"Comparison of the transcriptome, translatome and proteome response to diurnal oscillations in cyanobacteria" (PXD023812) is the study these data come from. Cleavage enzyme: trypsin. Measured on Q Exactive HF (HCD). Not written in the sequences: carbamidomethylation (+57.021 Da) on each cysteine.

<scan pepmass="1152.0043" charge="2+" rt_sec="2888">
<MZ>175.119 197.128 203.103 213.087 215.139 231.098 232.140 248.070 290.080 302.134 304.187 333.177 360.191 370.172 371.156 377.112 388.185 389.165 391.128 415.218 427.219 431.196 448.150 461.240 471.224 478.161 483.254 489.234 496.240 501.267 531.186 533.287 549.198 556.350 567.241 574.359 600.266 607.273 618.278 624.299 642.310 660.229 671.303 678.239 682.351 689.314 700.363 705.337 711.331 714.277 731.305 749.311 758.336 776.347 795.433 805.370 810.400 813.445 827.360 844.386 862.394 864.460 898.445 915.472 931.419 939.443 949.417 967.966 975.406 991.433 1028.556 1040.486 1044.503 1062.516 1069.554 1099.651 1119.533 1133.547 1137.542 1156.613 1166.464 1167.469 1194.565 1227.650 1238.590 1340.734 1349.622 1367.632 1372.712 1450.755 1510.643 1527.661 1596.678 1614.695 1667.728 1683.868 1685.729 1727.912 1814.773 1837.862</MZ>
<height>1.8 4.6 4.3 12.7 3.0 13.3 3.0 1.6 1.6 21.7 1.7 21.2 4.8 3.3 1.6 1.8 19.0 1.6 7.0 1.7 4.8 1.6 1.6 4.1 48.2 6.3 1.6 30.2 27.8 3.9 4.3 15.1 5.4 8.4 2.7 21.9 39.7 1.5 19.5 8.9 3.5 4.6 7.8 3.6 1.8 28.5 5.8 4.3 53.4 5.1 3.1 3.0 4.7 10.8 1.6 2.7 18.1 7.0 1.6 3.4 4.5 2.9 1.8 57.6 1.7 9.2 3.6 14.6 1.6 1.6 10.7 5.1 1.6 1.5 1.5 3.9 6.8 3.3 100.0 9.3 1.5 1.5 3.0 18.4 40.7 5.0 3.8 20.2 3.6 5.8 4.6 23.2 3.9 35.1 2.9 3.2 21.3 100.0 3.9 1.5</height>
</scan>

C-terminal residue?
Lysine, symbol K.

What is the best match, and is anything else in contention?
(pyro)-QYLTEASCETPTEVSQYGEK [99%]

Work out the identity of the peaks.
1137.54 [y10+], 711.33 [y6+], 471.22 [b4-H2O+], 1238.59 [y11+], 600.27 [b5-H2O+], 1614.70 [y14+], 489.23 [b4+], 689.31 [b6+], 496.24 [y4+], 1527.66 [y13+], 302.13 [internal TEA], 1685.73 [y15+], 333.18 [y3+], 1367.63 [y12+], 618.28 [b5+], 388.19 [b3+], 810.40 [y7+], 231.10 [internal TE], 213.09 [internal TE-H2O], 776.35 [b7+], 939.44 [y8+], 624.30 [y5+], 671.30 [b6-H2O+], 391.13 [internal CET], 1119.53 [y10-H2O+], 478.16 [internal SCET], 1040.49 [y9+], 427.22 [internal PTEV], 360.19 [a3+], 758.34 [b7-H2O+], 197.13 [internal LT-H2O], 1510.64 [y13-NH3+], 203.10 [internal TE-CO], 461.24 [a4+], 1814.77 [y16+], 1596.68 [y14-H2O+], 1349.62 [y12-H2O+], 949.42 [y17-H2O++], 642.31 [internal PTEVSQ], 370.17 [b3-H2O+], 215.14 [internal LT], 1667.73 [y15-H2O+], 377.11 [internal SCE], 415.22 [internal LTEA], 248.07 [internal SC], 389.17 [internal TEAS], 290.08 [internal CE], 371.16 [b3-NH3+], 448.15 [internal EASC], 1167.47 [b10+ iso1], 607.27 [y5-NH3+], 1166.46 [b10+]

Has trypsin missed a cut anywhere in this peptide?
None were missed.

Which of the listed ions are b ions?
b3, b4, b5, b6, b7 and b10.

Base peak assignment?
The peak at m/z 1137.542 belongs to y10+, i.e. the last 10 residues (PTEVSQYGEK), charge 1+.

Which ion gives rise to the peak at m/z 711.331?
Ion y6+ is the peak at m/z 711.331: the last 6 residues (SQYGEK), charge 1+.